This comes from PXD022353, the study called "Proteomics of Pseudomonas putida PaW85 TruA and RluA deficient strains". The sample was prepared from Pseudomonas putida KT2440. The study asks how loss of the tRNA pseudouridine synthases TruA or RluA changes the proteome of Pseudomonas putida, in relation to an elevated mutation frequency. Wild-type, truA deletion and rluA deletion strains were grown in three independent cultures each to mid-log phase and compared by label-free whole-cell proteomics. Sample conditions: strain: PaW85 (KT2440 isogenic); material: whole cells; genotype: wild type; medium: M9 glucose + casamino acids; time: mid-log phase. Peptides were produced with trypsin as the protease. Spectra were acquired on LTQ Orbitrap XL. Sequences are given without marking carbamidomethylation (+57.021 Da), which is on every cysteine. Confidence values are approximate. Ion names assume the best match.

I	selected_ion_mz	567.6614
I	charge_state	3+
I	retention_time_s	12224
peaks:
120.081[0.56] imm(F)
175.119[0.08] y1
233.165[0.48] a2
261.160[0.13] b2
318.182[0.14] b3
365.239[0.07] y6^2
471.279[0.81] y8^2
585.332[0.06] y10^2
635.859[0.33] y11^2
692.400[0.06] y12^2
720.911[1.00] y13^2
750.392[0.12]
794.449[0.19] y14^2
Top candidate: LFGLTIDPDRLTAIR (99%)
Mods: none | Monoisotopic mass: 1699.9621 Da | Explained intensity: 97% | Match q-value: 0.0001 | Measured neutral mass: 1699.962 Da | Stretches of unproven order: I6-D7, P8-D9, R10-I14